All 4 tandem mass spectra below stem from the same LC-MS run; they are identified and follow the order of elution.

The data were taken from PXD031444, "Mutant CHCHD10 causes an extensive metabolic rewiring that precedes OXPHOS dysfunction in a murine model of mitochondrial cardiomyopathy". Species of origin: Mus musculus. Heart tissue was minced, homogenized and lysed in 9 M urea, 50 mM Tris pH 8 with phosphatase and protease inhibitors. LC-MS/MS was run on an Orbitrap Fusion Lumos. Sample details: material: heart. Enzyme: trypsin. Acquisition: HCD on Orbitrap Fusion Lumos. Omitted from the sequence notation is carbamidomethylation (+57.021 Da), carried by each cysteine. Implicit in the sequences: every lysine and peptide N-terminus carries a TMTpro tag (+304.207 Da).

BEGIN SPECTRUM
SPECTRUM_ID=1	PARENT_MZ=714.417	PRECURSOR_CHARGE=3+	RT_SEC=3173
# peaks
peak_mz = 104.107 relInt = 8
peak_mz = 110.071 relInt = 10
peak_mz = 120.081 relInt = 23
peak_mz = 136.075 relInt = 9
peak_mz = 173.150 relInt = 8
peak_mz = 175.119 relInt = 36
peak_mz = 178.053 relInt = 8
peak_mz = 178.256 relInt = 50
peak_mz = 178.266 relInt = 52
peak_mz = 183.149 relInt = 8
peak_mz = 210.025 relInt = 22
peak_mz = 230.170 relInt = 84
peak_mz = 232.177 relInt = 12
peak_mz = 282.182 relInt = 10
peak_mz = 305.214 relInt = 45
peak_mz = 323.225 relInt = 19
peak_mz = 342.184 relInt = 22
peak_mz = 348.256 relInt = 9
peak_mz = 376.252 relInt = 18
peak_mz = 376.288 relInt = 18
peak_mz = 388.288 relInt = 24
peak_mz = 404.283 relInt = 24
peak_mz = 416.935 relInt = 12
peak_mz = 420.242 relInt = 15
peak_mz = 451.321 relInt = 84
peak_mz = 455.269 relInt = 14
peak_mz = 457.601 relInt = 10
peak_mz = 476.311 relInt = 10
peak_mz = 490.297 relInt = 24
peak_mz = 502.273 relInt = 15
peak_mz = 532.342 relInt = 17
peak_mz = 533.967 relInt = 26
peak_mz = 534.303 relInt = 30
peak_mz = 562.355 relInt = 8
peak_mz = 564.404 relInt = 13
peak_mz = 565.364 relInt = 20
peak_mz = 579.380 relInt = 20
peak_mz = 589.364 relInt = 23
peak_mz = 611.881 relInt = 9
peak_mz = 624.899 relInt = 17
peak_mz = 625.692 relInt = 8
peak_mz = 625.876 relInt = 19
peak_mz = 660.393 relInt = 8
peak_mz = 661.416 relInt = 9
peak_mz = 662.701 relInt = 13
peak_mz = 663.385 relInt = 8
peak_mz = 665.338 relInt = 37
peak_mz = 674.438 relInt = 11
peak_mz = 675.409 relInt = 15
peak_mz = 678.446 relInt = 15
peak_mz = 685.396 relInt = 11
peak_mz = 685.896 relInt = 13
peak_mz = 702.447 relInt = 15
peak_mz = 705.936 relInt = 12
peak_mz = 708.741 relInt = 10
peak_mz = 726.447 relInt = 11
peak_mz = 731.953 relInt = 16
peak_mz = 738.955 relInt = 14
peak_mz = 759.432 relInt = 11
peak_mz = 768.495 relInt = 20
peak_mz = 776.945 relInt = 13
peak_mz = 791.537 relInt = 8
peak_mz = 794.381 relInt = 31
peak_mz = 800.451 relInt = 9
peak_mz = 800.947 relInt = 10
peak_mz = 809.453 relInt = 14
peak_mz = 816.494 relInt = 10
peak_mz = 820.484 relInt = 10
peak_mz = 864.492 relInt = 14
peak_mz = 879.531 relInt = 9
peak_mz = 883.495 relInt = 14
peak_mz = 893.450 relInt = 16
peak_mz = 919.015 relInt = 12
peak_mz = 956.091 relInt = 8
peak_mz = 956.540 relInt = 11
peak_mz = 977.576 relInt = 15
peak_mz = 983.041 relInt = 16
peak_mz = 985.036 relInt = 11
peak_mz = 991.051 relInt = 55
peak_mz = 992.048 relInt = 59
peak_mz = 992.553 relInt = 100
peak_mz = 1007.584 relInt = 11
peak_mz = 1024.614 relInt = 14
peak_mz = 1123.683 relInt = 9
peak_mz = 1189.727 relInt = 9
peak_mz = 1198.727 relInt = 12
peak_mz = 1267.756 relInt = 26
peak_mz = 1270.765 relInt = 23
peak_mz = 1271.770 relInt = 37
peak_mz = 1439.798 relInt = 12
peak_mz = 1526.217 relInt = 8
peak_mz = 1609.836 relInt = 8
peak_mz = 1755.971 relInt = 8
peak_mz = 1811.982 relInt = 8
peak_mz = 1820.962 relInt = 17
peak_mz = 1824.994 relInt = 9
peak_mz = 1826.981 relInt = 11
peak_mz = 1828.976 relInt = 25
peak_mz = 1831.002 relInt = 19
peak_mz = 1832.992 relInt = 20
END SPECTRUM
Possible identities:
1) ANVLNKVEYAQQR, secure, 99%
Chemical formula: C82[13C]14H159N23[15N]4O27 | Protein's organism: Mus musculus
Labelled peaks: 136.075 -> Imm-Y | 175.119 -> y1 | 305.214 -> intact tag | 348.256 -> a1 | 376.252 -> b1 | 490.297 -> b2 | 502.273 -> y4 | 589.364 -> b3 | 624.899 -> b6(2+) | 663.385 -> y8(2+) | 665.338 -> y5 | 674.438 -> b7(2+) | 702.447 -> b4 | 708.741 -> p-NH3(3+) | 738.955 -> b8(2+) | 776.945 -> y10(2+) | 794.381 -> y6 | 816.494 -> b5 | 820.484 -> b9(2+) | 883.495 -> y12(2+) | 893.450 -> y7 | 1439.798 -> y9

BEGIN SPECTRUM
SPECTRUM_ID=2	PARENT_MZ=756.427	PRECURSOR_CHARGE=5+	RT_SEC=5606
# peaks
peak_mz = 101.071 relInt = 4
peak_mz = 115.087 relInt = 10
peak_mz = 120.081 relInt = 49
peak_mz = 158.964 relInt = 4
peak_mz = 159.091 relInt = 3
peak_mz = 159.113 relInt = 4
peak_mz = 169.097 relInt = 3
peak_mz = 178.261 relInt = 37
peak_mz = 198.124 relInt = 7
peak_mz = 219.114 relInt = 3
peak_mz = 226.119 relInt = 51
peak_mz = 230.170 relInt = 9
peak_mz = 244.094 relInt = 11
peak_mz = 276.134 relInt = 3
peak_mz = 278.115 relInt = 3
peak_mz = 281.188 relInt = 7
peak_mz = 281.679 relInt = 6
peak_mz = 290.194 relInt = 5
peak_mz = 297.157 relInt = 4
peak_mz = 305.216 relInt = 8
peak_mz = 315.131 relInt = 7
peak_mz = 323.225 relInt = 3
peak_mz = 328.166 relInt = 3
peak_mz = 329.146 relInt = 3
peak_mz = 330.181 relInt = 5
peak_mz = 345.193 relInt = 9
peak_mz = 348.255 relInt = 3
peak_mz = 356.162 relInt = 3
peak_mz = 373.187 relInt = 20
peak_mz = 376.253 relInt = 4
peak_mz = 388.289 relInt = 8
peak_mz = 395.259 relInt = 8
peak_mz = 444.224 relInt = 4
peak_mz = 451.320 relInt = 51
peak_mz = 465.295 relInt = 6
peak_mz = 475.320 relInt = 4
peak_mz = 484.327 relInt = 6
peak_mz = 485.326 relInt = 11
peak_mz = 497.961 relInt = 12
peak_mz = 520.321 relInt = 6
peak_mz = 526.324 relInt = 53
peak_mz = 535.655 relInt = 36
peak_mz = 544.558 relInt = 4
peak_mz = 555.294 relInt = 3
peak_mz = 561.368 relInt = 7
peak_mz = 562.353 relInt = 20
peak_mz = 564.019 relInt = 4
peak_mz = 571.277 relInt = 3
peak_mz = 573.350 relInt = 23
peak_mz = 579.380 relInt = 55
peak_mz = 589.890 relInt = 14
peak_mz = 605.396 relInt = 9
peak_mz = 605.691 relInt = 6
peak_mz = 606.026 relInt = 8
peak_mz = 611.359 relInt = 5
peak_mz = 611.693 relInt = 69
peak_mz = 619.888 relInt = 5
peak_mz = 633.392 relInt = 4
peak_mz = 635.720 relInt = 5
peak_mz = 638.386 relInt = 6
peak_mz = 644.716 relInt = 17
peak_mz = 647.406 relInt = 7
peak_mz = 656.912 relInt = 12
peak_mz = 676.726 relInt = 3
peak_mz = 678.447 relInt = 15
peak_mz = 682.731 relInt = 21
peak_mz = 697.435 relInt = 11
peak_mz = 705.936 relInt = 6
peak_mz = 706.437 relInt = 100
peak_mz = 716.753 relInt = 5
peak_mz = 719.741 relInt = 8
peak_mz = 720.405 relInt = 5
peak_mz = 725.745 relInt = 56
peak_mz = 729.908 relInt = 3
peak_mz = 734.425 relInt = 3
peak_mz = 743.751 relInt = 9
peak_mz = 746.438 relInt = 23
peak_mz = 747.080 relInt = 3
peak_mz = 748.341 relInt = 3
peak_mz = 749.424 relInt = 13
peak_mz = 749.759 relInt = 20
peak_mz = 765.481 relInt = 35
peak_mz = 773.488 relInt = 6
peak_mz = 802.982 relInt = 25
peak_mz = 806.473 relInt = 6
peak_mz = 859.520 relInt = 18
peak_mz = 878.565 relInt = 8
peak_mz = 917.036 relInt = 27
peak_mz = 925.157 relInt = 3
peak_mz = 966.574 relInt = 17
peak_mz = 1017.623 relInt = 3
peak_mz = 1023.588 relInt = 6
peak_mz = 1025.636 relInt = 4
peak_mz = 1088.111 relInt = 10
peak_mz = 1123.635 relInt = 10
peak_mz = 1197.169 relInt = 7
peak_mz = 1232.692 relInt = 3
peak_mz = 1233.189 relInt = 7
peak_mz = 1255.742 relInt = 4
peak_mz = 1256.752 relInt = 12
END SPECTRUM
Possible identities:
1) AGLSLKDM[Oxidation]DLIDVNEAFAPQFLSVQK, probable, 90%
Chemical formula: C152[13C]21H280N34[15N]6O50S | Protein's organism: Mus musculus
Labelled peaks: 101.071 -> Imm-Q | 120.081 -> Imm-F | 281.679 -> y2-NH3(2+) | 290.194 -> y2(2+) | 297.157 -> internal-APQ | 305.216 -> intact tag | 315.131 -> internal-NEA | 329.146 -> internal-DVN | 348.255 -> a1 | 373.187 -> internal-PQF | 376.253 -> b1 | 444.224 -> internal-FAPQ | 451.320 -> y1 | 561.368 -> y2-H2O | 562.353 -> y2-NH3 | 579.380 -> y2 | 589.890 -> b6(2+) | 605.396 -> a4 | 633.392 -> b4 | 647.406 -> b7(2+) | 678.447 -> y3 | 765.481 -> y4 | 878.565 -> y5 | 1025.636 -> y6

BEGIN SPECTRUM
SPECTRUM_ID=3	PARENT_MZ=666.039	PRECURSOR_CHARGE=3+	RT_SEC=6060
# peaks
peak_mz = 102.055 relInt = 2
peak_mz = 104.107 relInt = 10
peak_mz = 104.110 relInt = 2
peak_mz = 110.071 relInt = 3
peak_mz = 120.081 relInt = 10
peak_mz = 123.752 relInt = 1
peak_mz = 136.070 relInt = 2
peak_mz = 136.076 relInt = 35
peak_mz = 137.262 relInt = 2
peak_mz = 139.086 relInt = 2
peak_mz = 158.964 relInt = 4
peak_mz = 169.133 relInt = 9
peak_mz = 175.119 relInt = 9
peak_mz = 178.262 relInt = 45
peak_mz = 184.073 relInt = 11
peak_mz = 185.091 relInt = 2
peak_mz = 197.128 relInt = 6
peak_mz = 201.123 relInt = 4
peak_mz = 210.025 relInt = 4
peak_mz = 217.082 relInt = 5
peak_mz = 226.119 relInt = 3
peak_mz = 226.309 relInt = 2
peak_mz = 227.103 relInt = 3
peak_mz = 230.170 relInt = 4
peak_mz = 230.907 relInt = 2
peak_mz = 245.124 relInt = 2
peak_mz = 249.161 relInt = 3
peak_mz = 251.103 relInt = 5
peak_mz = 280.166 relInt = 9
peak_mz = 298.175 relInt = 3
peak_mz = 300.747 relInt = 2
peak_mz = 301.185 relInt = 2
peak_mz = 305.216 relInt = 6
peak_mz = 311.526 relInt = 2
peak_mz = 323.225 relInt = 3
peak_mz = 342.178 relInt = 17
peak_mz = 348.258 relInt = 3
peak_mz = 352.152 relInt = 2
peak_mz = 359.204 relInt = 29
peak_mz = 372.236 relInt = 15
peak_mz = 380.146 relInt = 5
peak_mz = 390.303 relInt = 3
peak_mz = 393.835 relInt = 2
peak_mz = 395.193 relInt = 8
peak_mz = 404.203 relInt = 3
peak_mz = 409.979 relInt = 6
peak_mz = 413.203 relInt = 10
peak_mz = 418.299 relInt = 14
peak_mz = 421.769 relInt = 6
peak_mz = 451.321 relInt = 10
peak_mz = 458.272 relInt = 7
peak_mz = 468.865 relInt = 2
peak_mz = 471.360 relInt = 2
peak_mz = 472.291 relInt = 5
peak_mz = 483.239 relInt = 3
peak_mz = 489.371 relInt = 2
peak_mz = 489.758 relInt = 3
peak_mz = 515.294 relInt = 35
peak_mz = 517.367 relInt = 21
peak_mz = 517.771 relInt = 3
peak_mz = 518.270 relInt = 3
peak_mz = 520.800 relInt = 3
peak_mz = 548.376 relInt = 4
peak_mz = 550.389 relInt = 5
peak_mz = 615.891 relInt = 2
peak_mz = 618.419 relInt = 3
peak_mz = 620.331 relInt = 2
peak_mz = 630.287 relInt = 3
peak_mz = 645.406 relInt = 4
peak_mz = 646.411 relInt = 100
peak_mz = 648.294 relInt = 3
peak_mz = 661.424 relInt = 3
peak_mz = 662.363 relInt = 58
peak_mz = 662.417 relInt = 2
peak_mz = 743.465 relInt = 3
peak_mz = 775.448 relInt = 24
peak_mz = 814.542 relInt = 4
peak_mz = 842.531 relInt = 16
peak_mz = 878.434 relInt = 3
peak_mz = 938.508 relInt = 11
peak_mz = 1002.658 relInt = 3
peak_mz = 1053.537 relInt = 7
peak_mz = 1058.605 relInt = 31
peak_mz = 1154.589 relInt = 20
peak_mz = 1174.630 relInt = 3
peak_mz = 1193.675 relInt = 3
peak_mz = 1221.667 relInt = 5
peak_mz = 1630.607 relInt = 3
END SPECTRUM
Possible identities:
1) LVEPVTDYLFGVPSR, secure, 99%
Chemical formula: C87[13C]7H147N19[15N]2O26 | Protein's organism: Mus musculus
Labelled peaks: 102.055 -> Imm-E | 120.081 -> Imm-F | 136.076 -> Imm-Y | 169.133 -> internal-PV-CO | 175.119 -> y1 | 185.091 -> internal-PS | 197.128 -> internal-PV | 201.123 -> internal-VT | 217.082 -> internal-TD | 227.103 -> internal-EP | 245.124 -> y2-NH3 | 280.166 -> internal-PVT-H2O | 298.175 -> internal-PVT | 305.216 -> intact tag | 342.178 -> y3-NH3 | 359.204 -> y3 | 380.146 -> internal-TDY | 390.303 -> a1 | 413.203 -> internal-PVTD | 418.299 -> b1 | 458.272 -> y4 | 489.371 -> a2 | 515.294 -> y5 | 517.367 -> b2 | 518.270 -> y9-H2O(2+) | 618.419 -> a3 | 646.411 -> b3 | 662.363 -> y6 | 743.465 -> b4 | 775.448 -> y7 | 814.542 -> a5 | 842.531 -> b5 | 938.508 -> y8 | 1053.537 -> y9 | 1058.605 -> b7 | 1154.589 -> y10 | 1193.675 -> a8 | 1221.667 -> b8

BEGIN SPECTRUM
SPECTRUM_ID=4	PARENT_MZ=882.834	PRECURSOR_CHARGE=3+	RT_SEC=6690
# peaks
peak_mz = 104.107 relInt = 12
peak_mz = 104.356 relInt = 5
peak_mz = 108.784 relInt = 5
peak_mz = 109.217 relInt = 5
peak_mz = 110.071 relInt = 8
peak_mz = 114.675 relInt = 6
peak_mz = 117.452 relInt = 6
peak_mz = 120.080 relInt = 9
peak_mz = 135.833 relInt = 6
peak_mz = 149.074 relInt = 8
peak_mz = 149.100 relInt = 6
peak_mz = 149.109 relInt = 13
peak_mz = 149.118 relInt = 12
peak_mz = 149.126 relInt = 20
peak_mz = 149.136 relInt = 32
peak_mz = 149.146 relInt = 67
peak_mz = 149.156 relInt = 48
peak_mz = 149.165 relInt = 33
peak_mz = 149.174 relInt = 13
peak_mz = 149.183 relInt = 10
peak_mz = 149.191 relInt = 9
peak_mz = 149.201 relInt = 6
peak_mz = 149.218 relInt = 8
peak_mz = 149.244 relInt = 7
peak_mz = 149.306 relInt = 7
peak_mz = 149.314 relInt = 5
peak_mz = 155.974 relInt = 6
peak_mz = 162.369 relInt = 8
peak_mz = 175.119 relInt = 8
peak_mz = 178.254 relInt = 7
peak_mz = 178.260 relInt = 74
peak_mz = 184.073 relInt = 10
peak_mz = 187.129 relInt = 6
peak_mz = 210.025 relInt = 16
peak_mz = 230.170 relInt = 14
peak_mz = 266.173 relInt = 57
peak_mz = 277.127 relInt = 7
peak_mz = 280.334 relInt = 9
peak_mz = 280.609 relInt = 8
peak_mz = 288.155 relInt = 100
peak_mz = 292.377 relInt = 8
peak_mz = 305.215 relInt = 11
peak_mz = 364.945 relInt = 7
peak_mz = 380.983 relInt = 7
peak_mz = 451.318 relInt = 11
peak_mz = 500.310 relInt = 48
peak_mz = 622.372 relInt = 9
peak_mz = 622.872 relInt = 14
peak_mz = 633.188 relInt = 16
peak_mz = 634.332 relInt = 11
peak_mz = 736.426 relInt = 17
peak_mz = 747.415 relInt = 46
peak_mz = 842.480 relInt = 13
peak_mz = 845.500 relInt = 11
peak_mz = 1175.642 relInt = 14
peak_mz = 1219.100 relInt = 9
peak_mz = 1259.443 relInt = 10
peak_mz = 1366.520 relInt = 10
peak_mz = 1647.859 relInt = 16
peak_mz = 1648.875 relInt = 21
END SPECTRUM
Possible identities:
1) KFDPFLDLSLDIPSQFR, probable, 90%
Chemical formula: C112[13C]14H194N24[15N]4O33 | Protein's organism: Mus musculus
Labelled peaks: 120.080 -> Imm-F | 175.119 -> y1 | 305.215 -> intact tag | 500.310 -> b3(2+) | 622.372 -> b5(2+) | 634.332 -> y5 | 736.426 -> b7(2+) | 747.415 -> y6 | 1175.642 -> y10